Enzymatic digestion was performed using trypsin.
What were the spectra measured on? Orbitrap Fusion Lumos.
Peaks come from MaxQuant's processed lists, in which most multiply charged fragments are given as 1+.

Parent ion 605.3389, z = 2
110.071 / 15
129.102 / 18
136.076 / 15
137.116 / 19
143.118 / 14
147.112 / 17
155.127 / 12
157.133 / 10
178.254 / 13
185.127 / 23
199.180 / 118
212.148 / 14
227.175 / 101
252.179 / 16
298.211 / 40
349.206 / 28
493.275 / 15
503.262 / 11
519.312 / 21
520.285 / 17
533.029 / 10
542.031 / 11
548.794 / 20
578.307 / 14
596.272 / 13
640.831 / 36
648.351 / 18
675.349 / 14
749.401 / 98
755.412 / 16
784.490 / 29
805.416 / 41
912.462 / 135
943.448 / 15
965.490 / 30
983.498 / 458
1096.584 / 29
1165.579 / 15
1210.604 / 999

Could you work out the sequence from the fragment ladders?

The precursor's neutral mass is 1208.663 Da, given m/z 605.3389 and charge 2+.

y ions in order from the C-terminus, measured from water plus a proton (19.018):
y1 155.127: +136.109 = K(+8.01)
y2 212.148: +57.021 = G
y3 349.206: +137.058 = H
y5 519.312: +170.106 = possibly A + V, or G + L/I (order not shown)
y6 648.351: +129.039 = E
y7 749.401: +101.050 = T
y8 912.462: +163.061 = Y
y9 983.498: +71.036 = A
y10 1096.584: +113.086 = L/I
Step from the last y ion to MH+: 113.09 = L/I

b ladder as read from the N-terminus, with a proton (1.007) as the base:
b2 227.175: +226.168 = perhaps L/I + L/I
b3 298.211: +71.036 = A

What the steps support is LLAYTE<gap 170.106>HGK[Label:13C(6)15N(2)]; they leave the rest open. Read L as L or I.

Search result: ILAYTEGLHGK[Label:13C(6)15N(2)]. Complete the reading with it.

The gap of 170.106 is GL, calculated 170.106.
The peptide's calculated mass is 1208.664 Da.

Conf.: almost certain
Peak annotations: H immonium at 110.07 | Y immonium at 136.08 | y1-H2O at 137.12 | y1 at 155.13 | internal-LA-CO at 157.13 | internal-LA at 185.13 | a2 at 199.18 | y2 at 212.15 | b2 at 227.18 | b3 at 298.21 | y3 at 349.21 | y5 at 519.31 | y10 2+ at 548.79 | y6 at 648.35 | y7 at 749.40 | y8 at 912.46 | y9-H2O at 965.49 | y9 at 983.50 | y10 at 1096.58